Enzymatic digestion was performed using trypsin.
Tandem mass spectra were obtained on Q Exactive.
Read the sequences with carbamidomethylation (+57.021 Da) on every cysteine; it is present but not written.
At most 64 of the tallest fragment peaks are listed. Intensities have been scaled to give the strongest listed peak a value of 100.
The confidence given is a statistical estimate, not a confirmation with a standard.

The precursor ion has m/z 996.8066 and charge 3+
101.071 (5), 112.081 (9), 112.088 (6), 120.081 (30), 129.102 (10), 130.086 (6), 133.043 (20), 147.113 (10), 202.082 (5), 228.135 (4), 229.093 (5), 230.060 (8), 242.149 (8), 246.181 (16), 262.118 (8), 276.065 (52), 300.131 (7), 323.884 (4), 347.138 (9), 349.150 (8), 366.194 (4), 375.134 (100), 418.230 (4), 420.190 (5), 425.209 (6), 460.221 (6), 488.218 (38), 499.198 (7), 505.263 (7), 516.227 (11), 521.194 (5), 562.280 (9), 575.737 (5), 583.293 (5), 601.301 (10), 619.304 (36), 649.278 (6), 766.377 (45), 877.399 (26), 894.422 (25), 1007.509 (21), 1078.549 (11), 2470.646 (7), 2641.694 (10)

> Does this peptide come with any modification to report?
No.

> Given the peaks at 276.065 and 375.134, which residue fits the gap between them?
The gap amounts to 99.069; the matching residue is valine (V) at residue mass 99.068.

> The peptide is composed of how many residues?
27 residues in total.

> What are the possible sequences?
- CDVLIQNCLFNNASNFAIQFGGSGDVK (secure, 99%)

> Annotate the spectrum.
b3 = 375.134, b2 = 276.065, y8 = 766.377, b4 = 488.218, y7 = 619.304, imm. F = 120.081, y9-NH3 = 877.399, y9 = 894.422, y10 = 1007.509, a1 = 133.043, y2 = 246.181, y11 = 1078.549, int IQNC = 516.227, y1-H2O = 129.102, b5 = 601.301, y1 = 147.113, y6 = 562.280, a3 = 347.138, int SNF = 349.150, int IQ = 242.149, int FN = 262.118, int NNA = 300.131, y5 = 505.263, a4 = 460.221, y1-NH3 = 130.086, imm. Q = 101.071, int ASNF = 420.190, int SN = 202.082, b5-H2O = 583.293, int NN = 229.093, y4 = 418.230

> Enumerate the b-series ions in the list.
b2, b3, b4 and b5.

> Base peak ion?
The m/z 375.134 peak is b3, meaning the first 3 residues (CDV), charge 1+.

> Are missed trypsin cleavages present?
No missed cleavages.

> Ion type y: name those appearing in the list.
y1, y2, y4, y5, y6, y7, y8, y9, y10 and y11.